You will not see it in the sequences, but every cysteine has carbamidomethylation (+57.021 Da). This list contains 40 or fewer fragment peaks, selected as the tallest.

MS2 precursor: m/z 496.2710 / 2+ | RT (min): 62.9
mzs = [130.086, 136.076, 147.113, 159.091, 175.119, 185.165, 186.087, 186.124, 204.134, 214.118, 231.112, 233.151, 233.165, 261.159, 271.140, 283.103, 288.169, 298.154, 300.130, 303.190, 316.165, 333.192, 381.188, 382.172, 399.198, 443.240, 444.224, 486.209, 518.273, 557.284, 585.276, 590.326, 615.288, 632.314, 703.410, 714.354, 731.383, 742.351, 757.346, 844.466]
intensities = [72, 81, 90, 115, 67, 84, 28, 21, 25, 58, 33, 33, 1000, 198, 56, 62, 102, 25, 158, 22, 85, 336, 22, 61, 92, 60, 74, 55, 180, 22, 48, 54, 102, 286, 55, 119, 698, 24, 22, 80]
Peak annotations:
147.113	y1 +K
333.192	y2 +W
518.273	y4 +GQ
632.314	y5 +N
731.383	y6 +V
844.466	y7 +I
261.159	b2 +FI
130.086	y1-NH3
316.165	y2-NH3
443.240	y3-H2O
444.224	y3-NH3
615.288	y5-NH3
714.354	y6-NH3
233.165	a2
186.087	int(GQ)
186.124	int(VN-CO)
214.118	int(VN)
271.140	int(VNG)
300.130	int(NGQ)
399.198	int(VNGQ)
486.209	int(NGQW)
159.091	immonium W
Possible peptides: {"FIVNGQWK": "99%"}
PTMs: none
Monoisotopic mass: 990.5287 Da
Cleavages seen: 6 of 7
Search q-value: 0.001
Protein match: Laforin (KK1_044828, A0A151QVA7)
Residues: 404-411
Protein's organism: Cajanus cajan
Residues whose order the peaks leave open: G5-Q6

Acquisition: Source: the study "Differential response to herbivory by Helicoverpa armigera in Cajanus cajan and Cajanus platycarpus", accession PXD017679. Sample organism: Cajanus cajan. The sample: material: leaf. Digestion enzyme: trypsin. The measurements were made on Q Exactive HF.